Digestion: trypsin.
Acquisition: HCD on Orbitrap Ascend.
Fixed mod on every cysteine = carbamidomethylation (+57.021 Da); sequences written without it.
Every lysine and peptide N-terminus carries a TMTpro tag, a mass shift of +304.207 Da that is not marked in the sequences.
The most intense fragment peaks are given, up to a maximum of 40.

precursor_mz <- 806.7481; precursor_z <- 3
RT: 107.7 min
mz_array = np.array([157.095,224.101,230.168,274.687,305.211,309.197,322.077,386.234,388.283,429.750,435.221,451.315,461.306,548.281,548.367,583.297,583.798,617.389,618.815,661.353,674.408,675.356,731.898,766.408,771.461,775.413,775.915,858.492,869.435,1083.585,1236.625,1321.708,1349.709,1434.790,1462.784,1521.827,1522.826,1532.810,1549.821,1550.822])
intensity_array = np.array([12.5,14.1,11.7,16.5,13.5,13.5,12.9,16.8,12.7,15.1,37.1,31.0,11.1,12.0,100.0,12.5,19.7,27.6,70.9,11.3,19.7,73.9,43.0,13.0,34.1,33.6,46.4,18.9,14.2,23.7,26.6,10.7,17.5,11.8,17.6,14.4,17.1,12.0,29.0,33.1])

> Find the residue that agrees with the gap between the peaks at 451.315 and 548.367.
The spacing of 97.052 matches proline (P), whose residue mass is 97.053.

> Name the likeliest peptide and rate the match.
RPMEFEAALLSPGS[Phospho]PK (fairly confident)

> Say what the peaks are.
y2++	274.687
tag ion	305.211
y3-H3PO4++	309.197
int PGS[Phospho]	322.077
y5-H3PO4++	386.234
y6-H3PO4++	429.750
y5++	435.221
y1	451.315
b1	461.306
y2	548.367
b7++	583.297
y3-H3PO4	617.389
b8++	618.815
y4-H3PO4	674.408
b9++	675.356
b10++	731.898
b11-H2O++	766.408
y5-H3PO4	771.461
b11++	775.413
b11++ M+1	775.915
y6-H3PO4	858.492
y5	869.435
b8	1236.625
a9	1321.708
b9	1349.709
a10	1434.790
b10	1462.784
a11	1521.827
a11 M+1	1522.826
b11	1549.821
b11 M+1	1550.822

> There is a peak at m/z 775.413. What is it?
The peak at m/z 775.413 belongs to b11++, i.e. the first 11 residues (RPMEFEAALLS), charge 2+.

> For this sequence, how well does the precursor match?
The calculated m/z comes out at 806.7631, for an error of -18.6 ppm.